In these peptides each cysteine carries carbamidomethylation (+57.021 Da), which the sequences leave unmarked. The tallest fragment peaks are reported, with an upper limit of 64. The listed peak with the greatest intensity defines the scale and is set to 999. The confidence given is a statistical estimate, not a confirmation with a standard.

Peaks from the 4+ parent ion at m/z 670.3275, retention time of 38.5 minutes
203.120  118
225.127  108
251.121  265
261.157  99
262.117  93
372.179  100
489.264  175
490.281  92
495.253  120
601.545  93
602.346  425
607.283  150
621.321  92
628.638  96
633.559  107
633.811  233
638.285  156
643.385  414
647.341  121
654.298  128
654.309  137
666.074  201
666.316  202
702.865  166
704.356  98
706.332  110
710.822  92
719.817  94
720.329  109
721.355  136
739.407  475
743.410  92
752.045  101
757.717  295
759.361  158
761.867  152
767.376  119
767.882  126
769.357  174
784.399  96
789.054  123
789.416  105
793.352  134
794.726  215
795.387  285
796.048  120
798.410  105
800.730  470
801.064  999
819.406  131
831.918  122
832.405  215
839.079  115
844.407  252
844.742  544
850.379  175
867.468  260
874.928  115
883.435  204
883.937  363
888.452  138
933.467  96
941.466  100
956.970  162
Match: FMETEKHLEEYFNIQHIDLNK [secure]
Molecular formula: C121H180N30O37S | Theoretical neutral mass: 2677.2846 Da | Mass error: -1.4 ppm | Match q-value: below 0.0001 | Order not fixed by the main ion series: T4-K6, Y11-I14, D18-L19
Assignments:
251.121 → a2
261.157 → y2
489.264 → y4
602.346 → y5
633.559 → y20++++
633.811 → y20++++ M+1
666.074 → parent-NH3++++
702.865 → y11++
710.822 → b11-NH3++
739.407 → y6
757.717 → y18+++
767.376 → y12++
767.882 → y12++ M+1
800.730 → y19+++
801.064 → y19+++ M+1
831.918 → y13++
844.407 → y20+++
844.742 → b20+++
867.468 → y7
888.452 → y14++
956.970 → y15++

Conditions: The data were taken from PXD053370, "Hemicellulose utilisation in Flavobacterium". The sample originates from Flavobacterium sp. F52. Conditions of this sample: strain: DSM2064 (UW101); material: whole cells; medium: minimal A medium with glucose. Digestion enzyme: trypsin. Instrument = Orbitrap Fusion.